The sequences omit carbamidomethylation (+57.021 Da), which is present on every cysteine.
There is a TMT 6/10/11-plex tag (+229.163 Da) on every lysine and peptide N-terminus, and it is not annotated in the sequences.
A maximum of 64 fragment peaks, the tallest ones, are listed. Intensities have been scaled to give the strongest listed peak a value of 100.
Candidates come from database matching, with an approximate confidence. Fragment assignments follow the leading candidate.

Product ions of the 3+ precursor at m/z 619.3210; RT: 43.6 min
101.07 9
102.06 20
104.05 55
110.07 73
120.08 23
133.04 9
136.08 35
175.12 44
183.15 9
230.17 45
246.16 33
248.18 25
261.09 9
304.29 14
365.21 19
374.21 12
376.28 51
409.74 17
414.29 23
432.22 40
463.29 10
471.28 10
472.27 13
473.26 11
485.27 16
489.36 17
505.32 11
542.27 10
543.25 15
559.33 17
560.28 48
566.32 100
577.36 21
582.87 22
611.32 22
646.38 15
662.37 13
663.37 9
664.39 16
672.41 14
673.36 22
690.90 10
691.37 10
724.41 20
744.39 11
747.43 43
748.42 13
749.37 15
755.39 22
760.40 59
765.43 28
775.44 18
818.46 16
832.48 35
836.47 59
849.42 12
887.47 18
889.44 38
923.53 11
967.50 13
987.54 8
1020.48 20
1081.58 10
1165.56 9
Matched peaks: y1 +R = 175.12, y2 +A = 246.16, y4 +GE = 432.22, y5 +Q = 560.28, y6 +I = 673.36, y7 +S = 760.40, y8 +E = 889.44, y9 +M = 1020.48, b2 +AL = 414.29, b3 +Y = 577.36, b4 +S = 664.39, b5 +T = 765.43, b6 +A = 836.47, b7 +M = 967.50, y5-H2O = 542.27, y5-NH3 = 543.25, b4-H2O = 646.38, b5-H2O = 747.43, b6-H2O = 818.46, b9-H2O = 1165.56, int ME = 261.09, imm Q = 101.07, imm E = 102.06, imm M = 104.05, imm Y = 136.08, tag ion = 230.17
Leading candidate: ALYSTAMESIQGEAR
ID confidence: very high, 99%
Formula: C76[13C]4H131N20[15N]O27S | Monoisotopic mass: 1854.9349 Da | Error: +3.4 ppm | Cleavages seen: 12 of 14

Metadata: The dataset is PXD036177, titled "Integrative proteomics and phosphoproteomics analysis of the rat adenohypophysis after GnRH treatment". Species: Rattus norvegicus. Sample conditions: material: adenohypophysis; multiplexed conditions: negative control and GnRH (gonadorelin) treated. Enzyme used for proteolysis: trypsin. Fragmentation was carried out by HCD, with Q Exactive HF as the instrument.